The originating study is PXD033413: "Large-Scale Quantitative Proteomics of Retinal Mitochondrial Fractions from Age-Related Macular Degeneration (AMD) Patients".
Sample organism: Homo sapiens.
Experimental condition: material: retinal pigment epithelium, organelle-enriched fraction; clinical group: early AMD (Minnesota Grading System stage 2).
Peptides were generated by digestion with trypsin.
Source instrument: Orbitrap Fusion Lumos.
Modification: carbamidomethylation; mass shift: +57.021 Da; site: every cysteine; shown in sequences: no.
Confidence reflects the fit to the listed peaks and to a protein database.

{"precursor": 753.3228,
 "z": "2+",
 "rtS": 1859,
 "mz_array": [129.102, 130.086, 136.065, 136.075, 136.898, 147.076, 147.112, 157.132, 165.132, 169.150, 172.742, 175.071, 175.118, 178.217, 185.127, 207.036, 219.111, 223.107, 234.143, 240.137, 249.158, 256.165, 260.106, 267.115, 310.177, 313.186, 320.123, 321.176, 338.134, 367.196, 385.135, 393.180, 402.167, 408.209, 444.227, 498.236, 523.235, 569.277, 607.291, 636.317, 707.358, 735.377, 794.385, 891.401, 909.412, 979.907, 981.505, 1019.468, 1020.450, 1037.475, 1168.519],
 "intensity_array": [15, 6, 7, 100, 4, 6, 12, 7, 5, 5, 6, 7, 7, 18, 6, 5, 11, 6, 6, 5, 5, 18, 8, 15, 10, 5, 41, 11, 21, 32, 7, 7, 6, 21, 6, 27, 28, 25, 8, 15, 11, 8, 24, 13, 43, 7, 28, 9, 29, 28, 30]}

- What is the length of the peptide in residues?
  14 residues long.

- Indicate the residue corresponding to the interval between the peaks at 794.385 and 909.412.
  Delta = 115.027; match: aspartate (D) (residue mass 115.027).

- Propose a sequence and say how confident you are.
  SSYMQDSAIDSSSK
Estimated probability: 99%
Alternatives: nothing close

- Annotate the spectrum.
  136.075 Imm-Y, 909.412 y(9)+, 320.123 b(3)-H2O+, 1168.519 y(11)+, 1020.450 y(10)-NH3+, 1037.475 y(10)+, 523.235 y(5)+, 794.385 y(8)+, 408.209 y(4)+, 338.134 b(3)+, 129.102 y(1)-H2O+, 636.317 y(6)+, 891.401 y(9)-H2O+, 147.112 y(1)+, 707.358 y(7)+, 321.176 y(3)+, 1019.468 y(10)-H2O+, 260.106 internal-MQ, 157.132 internal-AI-CO, 175.071 b(2)+, 185.127 internal-AI, 234.143 y(2)+, 130.086 y(1)-NH3+, 147.076 a(2)+

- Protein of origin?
  Tyrosine-protein phosphatase non-receptor type 13 (PTPN13, Q12923), residues 1203 to 1216.

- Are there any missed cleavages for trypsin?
  There are none.

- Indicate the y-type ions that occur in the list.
  y1, y2, y3, y4, y5, y6, y7, y8, y9, y10 and y11.